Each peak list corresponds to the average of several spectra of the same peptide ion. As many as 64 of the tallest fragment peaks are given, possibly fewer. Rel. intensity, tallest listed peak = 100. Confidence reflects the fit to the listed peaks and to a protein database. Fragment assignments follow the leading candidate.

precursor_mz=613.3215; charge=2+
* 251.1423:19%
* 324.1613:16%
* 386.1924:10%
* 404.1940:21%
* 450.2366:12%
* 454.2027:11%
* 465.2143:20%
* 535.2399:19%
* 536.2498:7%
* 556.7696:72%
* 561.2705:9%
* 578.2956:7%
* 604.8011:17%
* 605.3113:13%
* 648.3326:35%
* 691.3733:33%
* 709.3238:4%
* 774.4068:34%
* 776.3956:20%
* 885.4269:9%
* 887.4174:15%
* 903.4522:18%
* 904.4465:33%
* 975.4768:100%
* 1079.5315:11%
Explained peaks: {"y3": 404.1940, "y4": 535.2399, "y5": 648.3326, "y6": 776.3956, "y7": 904.4465, "y8": 975.4768, "y9^2": 556.7696, "b2": 251.1423, "b4": 450.2366, "b5": 578.2956, "b6": 691.3733, "b9": 1079.5315, "y3-H2O": 386.1924, "y7-NH3": 887.4174, "b5-NH3": 561.2705, "parent-NH3^2": 604.8011, "int. HAQQ": 465.2143, "y4+i": 536.2498, "parent-NH3^2+i": 605.3113}
Ranking:
#1 LHAQQIMQEK (prob. 0.99)
Formula: C52H88N16O16S
Order not fixed by the main ion series: Q8-E9

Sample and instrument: Sample origin: Zea mays. Fragmentation method: CID.